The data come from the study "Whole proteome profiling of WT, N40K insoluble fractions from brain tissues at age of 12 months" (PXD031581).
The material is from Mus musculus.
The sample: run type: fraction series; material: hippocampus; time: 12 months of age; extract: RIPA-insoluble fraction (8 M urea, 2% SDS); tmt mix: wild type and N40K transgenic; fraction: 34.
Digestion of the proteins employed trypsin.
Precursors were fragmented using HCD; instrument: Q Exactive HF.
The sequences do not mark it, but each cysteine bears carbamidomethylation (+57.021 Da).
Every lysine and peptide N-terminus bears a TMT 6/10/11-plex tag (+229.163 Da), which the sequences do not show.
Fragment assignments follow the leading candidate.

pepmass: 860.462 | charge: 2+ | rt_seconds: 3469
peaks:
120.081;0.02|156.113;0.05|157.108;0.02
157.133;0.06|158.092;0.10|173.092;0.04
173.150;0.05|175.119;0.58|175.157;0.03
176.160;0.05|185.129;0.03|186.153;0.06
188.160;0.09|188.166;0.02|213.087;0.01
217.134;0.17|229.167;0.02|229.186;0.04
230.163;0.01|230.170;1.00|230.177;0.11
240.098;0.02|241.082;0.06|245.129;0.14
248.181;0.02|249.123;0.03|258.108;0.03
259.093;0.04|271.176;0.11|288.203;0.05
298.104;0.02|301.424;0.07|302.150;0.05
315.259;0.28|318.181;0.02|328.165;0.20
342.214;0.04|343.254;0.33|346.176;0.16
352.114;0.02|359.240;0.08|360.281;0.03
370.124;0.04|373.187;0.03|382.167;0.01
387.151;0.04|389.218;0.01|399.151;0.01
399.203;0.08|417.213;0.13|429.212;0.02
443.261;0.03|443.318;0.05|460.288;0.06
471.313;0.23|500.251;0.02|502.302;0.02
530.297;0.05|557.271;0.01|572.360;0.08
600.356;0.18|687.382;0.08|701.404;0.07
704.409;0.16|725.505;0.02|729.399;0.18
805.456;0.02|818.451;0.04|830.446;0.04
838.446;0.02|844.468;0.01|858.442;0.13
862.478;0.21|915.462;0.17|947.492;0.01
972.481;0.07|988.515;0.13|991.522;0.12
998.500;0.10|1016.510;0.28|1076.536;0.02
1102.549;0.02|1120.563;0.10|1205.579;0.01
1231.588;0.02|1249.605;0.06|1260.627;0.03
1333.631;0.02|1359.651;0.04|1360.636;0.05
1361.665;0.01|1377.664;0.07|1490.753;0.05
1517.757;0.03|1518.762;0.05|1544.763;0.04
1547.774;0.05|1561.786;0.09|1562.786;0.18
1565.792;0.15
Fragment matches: 175.119 -> y1, 288.203 -> y2, 359.240 -> y3, 460.288 -> y4, 704.409 -> y6, 805.456 -> y7, 862.478 -> y8, 991.522 -> y9, 1120.563 -> y10, 1249.605 -> y11, 1377.664 -> y12, 343.254 -> b1, 471.313 -> b2, 600.356 -> b3, 729.399 -> b4, 858.442 -> b5, 915.462 -> b6, 1016.510 -> b7, 1260.627 -> b9, 157.108 -> y1-H2O, 158.092 -> y1-NH3, 271.176 -> y2-NH3, 342.214 -> y3-NH3, 443.261 -> y4-NH3, 687.382 -> y6-NH3, 844.468 -> y8-H2O, 1102.549 -> y10-H2O, 1231.588 -> y11-H2O, 1359.651 -> y12-H2O, 1360.636 -> y12-NH3, 998.500 -> b7-H2O, 315.259 -> a1, 443.318 -> a2, 572.360 -> a3, 701.404 -> a4, 830.446 -> a5, 988.515 -> a7, 157.133 -> internal-AI-CO, 173.092 -> internal-TA, 185.129 -> internal-AI, 217.134 -> internal-PF-CO, 240.098 -> internal-QE-H2O, 241.082 -> internal-EE-H2O, 245.129 -> internal-PF, 249.123 -> internal-FT, 258.108 -> internal-QE, 259.093 -> internal-EE, 328.165 -> internal-TPF-H2O, 346.176 -> internal-TPF, 387.151 -> internal-QEE, 417.213 -> internal-PFTA, 530.297 -> internal-PFTAI, 120.081 -> imm F, 230.170 -> tag ion
Call: LQEEEGTPFTAIR
Confidence in the match: 0.99
Modified residues: only the fixed ones; Monoisotopic mass: 1718.9042 Da; Explained intensity: 78%; Backbone bonds with an ion: 11 of 12; Organism: Mus musculus; Stretches of unproven order: P8-F9